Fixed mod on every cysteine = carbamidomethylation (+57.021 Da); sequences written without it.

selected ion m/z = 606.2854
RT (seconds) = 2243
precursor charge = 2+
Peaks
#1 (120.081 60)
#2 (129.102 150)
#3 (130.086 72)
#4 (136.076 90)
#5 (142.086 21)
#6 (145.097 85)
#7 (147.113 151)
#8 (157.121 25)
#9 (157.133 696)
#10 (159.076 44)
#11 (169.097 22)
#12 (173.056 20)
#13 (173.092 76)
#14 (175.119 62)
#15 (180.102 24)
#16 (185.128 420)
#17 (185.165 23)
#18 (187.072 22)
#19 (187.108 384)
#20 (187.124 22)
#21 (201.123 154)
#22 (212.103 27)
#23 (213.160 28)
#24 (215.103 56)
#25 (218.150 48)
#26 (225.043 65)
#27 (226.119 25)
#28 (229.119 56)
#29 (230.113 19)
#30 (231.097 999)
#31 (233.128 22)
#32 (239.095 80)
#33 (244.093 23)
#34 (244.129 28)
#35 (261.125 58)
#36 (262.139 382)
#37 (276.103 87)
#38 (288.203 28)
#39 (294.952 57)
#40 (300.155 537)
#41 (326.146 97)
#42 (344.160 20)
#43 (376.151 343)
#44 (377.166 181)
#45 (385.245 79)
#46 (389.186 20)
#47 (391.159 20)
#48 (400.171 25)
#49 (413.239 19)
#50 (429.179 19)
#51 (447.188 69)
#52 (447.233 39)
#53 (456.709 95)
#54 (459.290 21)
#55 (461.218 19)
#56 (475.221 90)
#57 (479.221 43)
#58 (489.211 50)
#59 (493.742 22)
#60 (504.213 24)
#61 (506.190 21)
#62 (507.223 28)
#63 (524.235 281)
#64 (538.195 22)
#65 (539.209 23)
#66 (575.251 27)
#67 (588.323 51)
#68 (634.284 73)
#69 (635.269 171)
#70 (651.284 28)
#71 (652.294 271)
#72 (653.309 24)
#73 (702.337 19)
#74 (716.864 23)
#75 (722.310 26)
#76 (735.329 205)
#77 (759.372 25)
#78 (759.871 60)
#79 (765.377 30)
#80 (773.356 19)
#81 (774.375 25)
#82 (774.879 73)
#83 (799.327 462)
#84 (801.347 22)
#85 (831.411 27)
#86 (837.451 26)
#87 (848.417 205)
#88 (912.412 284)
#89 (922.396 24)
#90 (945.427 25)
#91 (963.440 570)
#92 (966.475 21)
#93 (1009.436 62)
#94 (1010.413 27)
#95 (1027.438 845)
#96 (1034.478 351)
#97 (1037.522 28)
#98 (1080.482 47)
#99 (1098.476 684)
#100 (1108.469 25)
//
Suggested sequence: IADLM[Oxidation]QFDDK (prob. 99%)
Mods: oxidation on M5; Chemical formula: C52H82N12O19S; Matched intensity: 71%; Taxon: Homo sapiens; Neutral mass: 1210.556 Da; Stretches of unproven order: none
Matched peaks: 120.081 (Imm-F); 129.102 (y1-18); 130.086 (y1-17); 147.113 (y1); 157.133 (a2); 159.076 (internal AD-28); 185.128 (b2); 187.072 (internal AD); 201.123 (internal DL-28); 229.119 (internal DL); 244.129 (y2-18); 261.125 (internal LM[Oxidation]); 262.139 (y2); 276.103 (internal M[Oxidation]Q); 300.155 (b3); 376.151 (internal DLM[Oxidation]); 377.166 (y3); 385.245 (a4); 389.186 (internal LM[Oxidation]Q); 391.159 (y6-18^2+); 400.171 (y6^2+); 413.239 (b4); 447.188 (internal ADLM[Oxidation]); 456.709 (y7^2+); 504.213 (internal DLM[Oxidation]Q); 506.190 (internal QFDD); 524.235 (y4); 538.195 (internal M[Oxidation]QFD); 634.284 (y5-18); 635.269 (y5-17); 652.294 (y5); 735.329 (y6-64); 799.327 (y6); 848.417 (y7-64); 912.412 (y7); 963.440 (y8-64); 1009.436 (y8-18); 1010.413 (y8-17); 1027.438 (y8); 1034.478 (y9-64); 1098.476 (y9)

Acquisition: Taxon: Homo sapiens. The enzyme used for digestion was trypsin. Peptide fragmentation: HCD.